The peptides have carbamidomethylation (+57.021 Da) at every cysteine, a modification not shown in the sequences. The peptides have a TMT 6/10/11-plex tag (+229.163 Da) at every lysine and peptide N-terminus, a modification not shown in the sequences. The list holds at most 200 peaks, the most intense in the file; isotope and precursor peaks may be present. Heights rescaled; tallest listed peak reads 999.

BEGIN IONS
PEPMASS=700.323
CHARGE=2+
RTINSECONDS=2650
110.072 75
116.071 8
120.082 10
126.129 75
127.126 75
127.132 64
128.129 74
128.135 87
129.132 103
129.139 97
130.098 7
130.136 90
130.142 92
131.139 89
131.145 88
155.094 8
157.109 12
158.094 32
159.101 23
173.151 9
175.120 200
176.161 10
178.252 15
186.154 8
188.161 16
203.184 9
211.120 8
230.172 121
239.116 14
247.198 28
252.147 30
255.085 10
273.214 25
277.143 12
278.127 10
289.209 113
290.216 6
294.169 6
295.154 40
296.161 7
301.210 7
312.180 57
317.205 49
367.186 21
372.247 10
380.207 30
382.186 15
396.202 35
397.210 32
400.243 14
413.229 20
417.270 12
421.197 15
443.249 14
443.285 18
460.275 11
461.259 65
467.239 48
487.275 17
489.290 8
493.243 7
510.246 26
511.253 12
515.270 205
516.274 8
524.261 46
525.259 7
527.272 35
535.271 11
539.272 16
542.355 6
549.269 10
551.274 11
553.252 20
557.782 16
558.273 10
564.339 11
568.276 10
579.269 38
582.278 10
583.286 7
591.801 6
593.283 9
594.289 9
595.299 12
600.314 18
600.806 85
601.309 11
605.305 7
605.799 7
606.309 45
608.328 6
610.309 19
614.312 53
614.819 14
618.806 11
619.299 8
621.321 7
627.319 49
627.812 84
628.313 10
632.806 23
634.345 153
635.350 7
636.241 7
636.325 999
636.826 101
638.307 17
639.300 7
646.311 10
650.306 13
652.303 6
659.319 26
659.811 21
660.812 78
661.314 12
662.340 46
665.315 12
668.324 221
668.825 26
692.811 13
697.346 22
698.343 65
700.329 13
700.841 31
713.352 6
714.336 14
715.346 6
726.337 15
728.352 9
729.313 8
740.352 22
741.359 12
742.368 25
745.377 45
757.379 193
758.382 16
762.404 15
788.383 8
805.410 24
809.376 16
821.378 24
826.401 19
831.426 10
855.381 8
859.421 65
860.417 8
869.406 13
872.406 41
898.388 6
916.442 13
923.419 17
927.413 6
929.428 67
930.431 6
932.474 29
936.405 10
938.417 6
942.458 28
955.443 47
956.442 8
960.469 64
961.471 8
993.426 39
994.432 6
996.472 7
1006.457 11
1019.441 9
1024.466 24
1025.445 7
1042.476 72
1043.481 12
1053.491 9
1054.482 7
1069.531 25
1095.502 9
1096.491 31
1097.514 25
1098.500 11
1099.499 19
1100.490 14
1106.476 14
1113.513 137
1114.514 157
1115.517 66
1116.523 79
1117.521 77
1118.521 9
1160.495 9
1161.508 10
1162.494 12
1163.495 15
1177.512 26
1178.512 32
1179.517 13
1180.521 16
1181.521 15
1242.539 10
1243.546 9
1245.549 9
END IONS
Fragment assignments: 668.32 (prec-CH4SO²⁺), 515.27 (b3-CH4SO), 175.12 (y1), 757.38 (y6-CH4SO), 230.17 (tag ion), 289.21 (a1), 129.13 (tag reporter), 129.14 (tag reporter), 130.14 (tag reporter), 130.14 (tag reporter), 131.14 (tag reporter), 131.15 (tag reporter), 128.14 (tag reporter), 126.13 (tag reporter), 110.07 (immonium H), 127.13 (tag reporter), 128.13 (tag reporter), 698.34 (a4), 127.13 (tag reporter), 312.18 (y2), 317.21 (b1), 662.34 (b4-CH4SO), 872.41 (y7-CH4SO), 295.15 (y2-NH3), 579.27 (b3), 396.20 (y3-NH3), 527.27 (y4), 158.09 (y1-NH3), 668.83 (prec-CH4SO²⁺ isotope), 510.25 (y4-NH3), 1024.47 (b7-CH4SO), 821.38 (y6), 413.23 (y3), 610.31 (y5-CH4SO), 923.42 (b6-CH4SO), 809.38 (b5-CH4SO), 758.38 (y6-CH4SO isotope), 726.34 (b4), 400.24 (b2-CH4SO), 700.33 (prec²⁺), 511.25 (y4-NH3 isotope), 157.11 (y1-H2O), 551.27 (a3), 936.41 (y7), 120.08 (immonium F), 1019.44 (y8-CH4SO), 516.27 (b3-CH4SO isotope), 294.17 (y2-H2O)
ID: SM[Oxidation]DFM[Oxidation]NTHR
Confidence: 90%
Modifications: oxidation on M2 and oxidation on M5
Molecular formula: C54[13C]4H91N16[15N]O19S2
Calculated mass: 1398.6223 Da
Matched intensity: 39%
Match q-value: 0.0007
Precursor neutral mass: 1398.631 Da

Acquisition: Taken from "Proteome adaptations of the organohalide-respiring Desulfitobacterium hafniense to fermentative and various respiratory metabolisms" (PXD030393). In terms of species, the sample is from Desulfitobacterium hafniense DCB-2. Experimental condition: strain: DCB-2; material: cells; extract: OFF-Gel peptide fraction; fraction: 10. Proteolysis was carried out with trypsin. Fragmentation: HCD; instrument: Orbitrap Fusion Lumos.